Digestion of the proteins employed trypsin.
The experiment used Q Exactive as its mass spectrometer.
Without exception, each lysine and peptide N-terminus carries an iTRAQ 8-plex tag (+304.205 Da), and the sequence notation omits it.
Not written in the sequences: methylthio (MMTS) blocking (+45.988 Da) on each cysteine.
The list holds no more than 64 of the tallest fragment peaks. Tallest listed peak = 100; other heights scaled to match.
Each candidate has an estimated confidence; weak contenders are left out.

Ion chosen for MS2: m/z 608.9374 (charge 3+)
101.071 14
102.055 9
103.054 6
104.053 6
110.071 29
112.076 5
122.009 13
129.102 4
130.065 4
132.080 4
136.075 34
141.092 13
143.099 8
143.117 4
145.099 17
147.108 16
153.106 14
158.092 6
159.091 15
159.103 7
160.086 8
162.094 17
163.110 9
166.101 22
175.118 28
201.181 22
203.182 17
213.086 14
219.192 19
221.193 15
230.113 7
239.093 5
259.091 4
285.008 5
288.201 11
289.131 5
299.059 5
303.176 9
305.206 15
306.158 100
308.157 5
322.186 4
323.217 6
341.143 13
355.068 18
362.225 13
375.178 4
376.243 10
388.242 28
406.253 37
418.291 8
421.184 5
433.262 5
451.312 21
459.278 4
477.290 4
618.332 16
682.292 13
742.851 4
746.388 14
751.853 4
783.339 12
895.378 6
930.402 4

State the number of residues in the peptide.
Residue count: 13.

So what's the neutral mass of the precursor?
M = (m/z − 1.00728) × 3 = 1823.790 Da.

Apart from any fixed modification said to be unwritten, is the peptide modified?
Yes. Modification entry: deamidation on N11.

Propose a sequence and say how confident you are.
TPDQCFTGGFN(+0.98)MR
ID confidence: secure

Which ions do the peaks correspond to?
101.071 is imm(Q), 104.053 is imm(M), 158.092 is y1-NH3, 175.118 is y1, 289.131 is y2-NH3, 306.158 is y2, 341.143 is internal-PDQ, 406.253 is b1, 421.184 is y3, 618.332 is b3, 682.292 is y6, 746.388 is b4, 783.339 is y7, 895.378 is b5, 930.402 is y8

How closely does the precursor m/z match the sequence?
From the calculated m/z, 608.9389, an error of -2.4 ppm follows.

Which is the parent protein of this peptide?
Protein piccolo (Pclo, A0A0V1JVA6), residues 210 to 222 (other genes whose proteins hold it: 3).

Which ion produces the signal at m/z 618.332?
The peak at m/z 618.332 is b3: the first 3 residues (TPD), charge 1+.

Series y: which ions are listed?
y1, y2, y3, y6, y7 and y8.